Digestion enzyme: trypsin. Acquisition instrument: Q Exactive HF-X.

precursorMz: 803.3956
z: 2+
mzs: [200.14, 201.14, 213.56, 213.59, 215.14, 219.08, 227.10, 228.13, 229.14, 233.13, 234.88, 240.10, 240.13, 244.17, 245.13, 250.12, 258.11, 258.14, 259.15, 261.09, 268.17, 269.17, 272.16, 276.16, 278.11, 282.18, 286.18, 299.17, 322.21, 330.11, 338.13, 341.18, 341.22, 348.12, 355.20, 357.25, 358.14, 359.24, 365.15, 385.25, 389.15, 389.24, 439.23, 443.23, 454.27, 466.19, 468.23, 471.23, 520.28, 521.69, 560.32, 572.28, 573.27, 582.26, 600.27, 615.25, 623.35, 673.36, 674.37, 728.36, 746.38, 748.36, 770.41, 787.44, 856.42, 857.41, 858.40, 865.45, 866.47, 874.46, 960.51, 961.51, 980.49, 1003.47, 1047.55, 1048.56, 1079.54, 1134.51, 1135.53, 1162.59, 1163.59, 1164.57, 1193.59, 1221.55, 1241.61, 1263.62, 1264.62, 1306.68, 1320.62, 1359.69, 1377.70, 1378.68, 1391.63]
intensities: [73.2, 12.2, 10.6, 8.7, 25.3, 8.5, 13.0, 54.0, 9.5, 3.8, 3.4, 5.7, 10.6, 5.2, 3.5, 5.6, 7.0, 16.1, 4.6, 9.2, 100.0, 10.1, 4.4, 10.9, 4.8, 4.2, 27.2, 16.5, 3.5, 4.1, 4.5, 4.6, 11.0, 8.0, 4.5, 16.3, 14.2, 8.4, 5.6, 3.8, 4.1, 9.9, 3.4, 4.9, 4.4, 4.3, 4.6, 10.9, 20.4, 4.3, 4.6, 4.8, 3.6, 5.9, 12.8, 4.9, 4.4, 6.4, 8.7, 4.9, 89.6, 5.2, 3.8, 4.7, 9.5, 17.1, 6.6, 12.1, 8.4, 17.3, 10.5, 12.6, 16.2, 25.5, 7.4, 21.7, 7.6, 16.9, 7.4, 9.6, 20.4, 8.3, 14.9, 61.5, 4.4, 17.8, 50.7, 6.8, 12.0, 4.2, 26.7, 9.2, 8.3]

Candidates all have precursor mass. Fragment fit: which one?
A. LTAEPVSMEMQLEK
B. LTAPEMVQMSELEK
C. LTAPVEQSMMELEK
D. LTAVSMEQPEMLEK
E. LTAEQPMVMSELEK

D; LTAVSMEQPEMLEK. Tally of matched b and y ions: 6 for A, 6 for B, 6 for C, 12 for D and 6 for E.

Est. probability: 0.99
Matched peaks: 215.14 -> b2, 258.14 -> y2-18, 268.17 -> b3-18, 272.16 -> internal TAV, 276.16 -> y2, 286.18 -> b3, 330.11 -> internal SME-18, 348.12 -> internal SME, 357.25 -> a4, 385.25 -> b4, 389.15 -> internal MEQ, 389.24 -> y3, 454.27 -> b5-18, 471.23 -> internal PEML, 520.28 -> y4, 600.27 -> internal PEMLE, 728.36 -> y6-18, 746.38 -> y6, 856.42 -> y7-18, 857.41 -> y7-17, 1003.47 -> y8, 1134.51 -> y9, 1221.55 -> y10, 1320.62 -> y11, 1391.63 -> y12